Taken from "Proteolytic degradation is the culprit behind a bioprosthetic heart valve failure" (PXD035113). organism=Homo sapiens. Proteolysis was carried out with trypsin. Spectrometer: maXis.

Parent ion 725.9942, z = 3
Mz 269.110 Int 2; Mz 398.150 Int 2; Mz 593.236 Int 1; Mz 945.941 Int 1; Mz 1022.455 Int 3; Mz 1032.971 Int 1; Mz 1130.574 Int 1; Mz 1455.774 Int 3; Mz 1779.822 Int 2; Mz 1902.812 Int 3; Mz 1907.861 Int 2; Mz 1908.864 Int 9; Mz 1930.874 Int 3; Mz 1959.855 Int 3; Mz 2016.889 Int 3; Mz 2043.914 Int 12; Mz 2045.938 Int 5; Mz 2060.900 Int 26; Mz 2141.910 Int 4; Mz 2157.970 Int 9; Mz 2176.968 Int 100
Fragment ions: {"b20": 2060.900, "b19": 1959.855, "y19": 1907.861, "b3": 398.150, "b2": 269.110}
Leading candidate: MHEGDEGPGHHHKPGLGEGTP - strong
Chemical formula: C91H134N30O31S; Mass error: +2.6 ppm; Cleavages seen: 4 of 20; Protein: Protein S100-A9 (S100A9, P06702); Precursor neutral mass: 2174.961 Da